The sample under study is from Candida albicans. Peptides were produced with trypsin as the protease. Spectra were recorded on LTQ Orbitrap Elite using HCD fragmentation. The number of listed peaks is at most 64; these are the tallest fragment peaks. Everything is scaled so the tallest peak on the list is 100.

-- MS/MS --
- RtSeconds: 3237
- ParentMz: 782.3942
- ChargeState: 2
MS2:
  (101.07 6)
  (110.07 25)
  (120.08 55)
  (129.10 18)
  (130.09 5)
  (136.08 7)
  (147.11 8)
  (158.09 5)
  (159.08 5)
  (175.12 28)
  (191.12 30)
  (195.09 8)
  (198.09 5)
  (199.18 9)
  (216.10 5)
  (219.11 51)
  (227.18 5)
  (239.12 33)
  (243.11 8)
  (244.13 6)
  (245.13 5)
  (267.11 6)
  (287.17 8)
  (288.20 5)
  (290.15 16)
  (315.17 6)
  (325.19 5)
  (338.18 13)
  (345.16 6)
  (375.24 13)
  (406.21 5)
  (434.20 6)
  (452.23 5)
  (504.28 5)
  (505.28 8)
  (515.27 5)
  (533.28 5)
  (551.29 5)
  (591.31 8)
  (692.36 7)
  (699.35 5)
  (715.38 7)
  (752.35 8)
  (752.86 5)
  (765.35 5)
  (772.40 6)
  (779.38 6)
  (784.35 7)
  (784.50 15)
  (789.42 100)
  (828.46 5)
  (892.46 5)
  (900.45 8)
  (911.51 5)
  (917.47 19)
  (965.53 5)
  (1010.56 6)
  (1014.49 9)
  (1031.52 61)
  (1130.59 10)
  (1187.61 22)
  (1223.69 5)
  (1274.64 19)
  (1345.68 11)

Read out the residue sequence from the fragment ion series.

The precursor, m/z 782.3942 with charge state 2+, has neutral mass 1562.774 Da.

y ladder, read from the C-terminal end, beginning with water plus a proton (19.018):
y1 175.12: +156.10 = R
y2 288.20: +113.08 = L/I
y3 375.24: +87.04 = S
y4 504.28: +129.04 = E
y5 591.31: +87.03 = S
y6 692.36: +101.05 = T
y7 789.42: +97.06 = P
y8 917.47: +128.05 = Q
y9 1031.52: +114.05 = N
y10 1130.59: +99.07 = V
y11 1187.61: +57.02 = G
y12 1274.64: +87.03 = S
y13 1345.68: +71.04 = A
From the final y ion to the full peptide (MH+): 218.10 = a gap that could be A + F

b series, reading in from the N-terminus, initial value a proton (1.007):
b2 219.11: +218.10 = a gap that could be A + F
b3 290.15: +71.04 = A
b5 434.20: +144.05 = a gap that could be G + S
b6 533.28: +99.08 = V

These singly charged ions give only part of the sequence: <218.10>ASGVNQPTSESLR. Read L as L or I.

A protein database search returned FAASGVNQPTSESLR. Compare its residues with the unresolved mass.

The gap of 218.10 is FA, calculated 218.106.
Peptide mass: 1562.769 Da (calculated).

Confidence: 99%
Peak annotations: 175.12 y1 +R, 288.20 y2 +L, 375.24 y3 +S, 504.28 y4 +E, 591.31 y5 +S, 692.36 y6 +T, 789.42 y7 +P, 917.47 y8 +Q, 1031.52 y9 +N, 1130.59 y10 +V, 1187.61 y11 +G, 1274.64 y12 +S, 1345.68 y13 +A, 219.11 b2 +FA, 290.15 b3 +A, 434.20 b5 +SG, 533.28 b6 +V, 158.09 y1-NH3, 900.45 y8-NH3, 1014.49 y9-NH3, 515.27 b6-H2O, 191.12 a2, 406.21 a5, 505.28 a6, 159.08 internal-AS, 198.09 internal-ASG-H2O, 216.10 internal-ASG, 243.11 internal-NQ, 244.13 internal-SGV, 315.17 internal-ASGV, 101.07 immonium Q, 120.08 immonium F